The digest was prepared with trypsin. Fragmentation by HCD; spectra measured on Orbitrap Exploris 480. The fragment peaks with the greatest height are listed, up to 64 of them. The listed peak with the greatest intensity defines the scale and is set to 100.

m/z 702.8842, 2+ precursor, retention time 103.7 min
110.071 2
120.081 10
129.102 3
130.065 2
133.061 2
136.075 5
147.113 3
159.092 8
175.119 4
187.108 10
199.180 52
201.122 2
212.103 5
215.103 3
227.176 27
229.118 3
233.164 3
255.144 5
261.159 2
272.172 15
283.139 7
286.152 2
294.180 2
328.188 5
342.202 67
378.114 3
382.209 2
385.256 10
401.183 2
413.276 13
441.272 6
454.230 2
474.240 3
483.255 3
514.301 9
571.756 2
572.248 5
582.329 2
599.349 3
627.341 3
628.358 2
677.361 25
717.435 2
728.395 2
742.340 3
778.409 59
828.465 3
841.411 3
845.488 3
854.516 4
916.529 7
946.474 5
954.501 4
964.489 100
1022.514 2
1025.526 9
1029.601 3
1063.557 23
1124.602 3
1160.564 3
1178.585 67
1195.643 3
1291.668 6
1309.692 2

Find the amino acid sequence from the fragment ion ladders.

Given a precursor m/z of 702.8842 and a charge of 2+, the neutral mass equals 1403.754 Da.

For the y series, read from the C-terminus and start from water plus a proton (19.018):
y1 175.119: +156.101 = R
y2 272.172: +97.053 = P
y3 385.256: +113.084 = L/I
y4 514.301: +129.045 = E
y5 677.361: +163.060 = Y
y6 778.409: +101.048 = T
y7 964.489: +186.080 = W
y8 1063.557: +99.068 = V
y9 1178.585: +115.028 = D
y10 1291.668: +113.083 = L/I
From the end of the y ladder to the whole peptide (MH+): 113.09 = L/I

b ions in order from the N-terminus, measured from a proton (1.007):
b2 227.176: +226.169 = perhaps L/I + L/I
b3 342.202: +115.026 = D
b4 441.272: +99.070 = V
b6 728.395: +287.123 = a gap that could be M + R, or T + W

LLDVWTYELPR, calculated mass 1403.745 Da, is the peptide that was matched. Note that the steps do not separate L from I.

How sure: very high, 99%
Identified fragments: immonium Y 136.08, immonium W 159.09, y1 175.12, int(DV-28) 187.11, a2 199.18, int(LD-28) 201.12, int(DV) 215.10, b2 227.18, int(LD) 229.12, y2-17 255.14, y2 272.17, int(VW) 286.15, int(LDV) 328.19, b3 342.20, y3 385.26, int(DVW) 401.18, a4 413.28, b4 441.27, y7-17(2+) 474.24, y4 514.30, y5 677.36, b6 728.40, y6 778.41, y7-18 946.47, y7 964.49, y8 1063.56, y9-18 1160.56, y9 1178.59, y10 1291.67
Likely interfering peptide: C(+45.99)DIIAQGIVMAVK/2 at m/z 703.87, with y1 147.11, b3 378.11, y7 717.44, y8 845.49, y9 916.53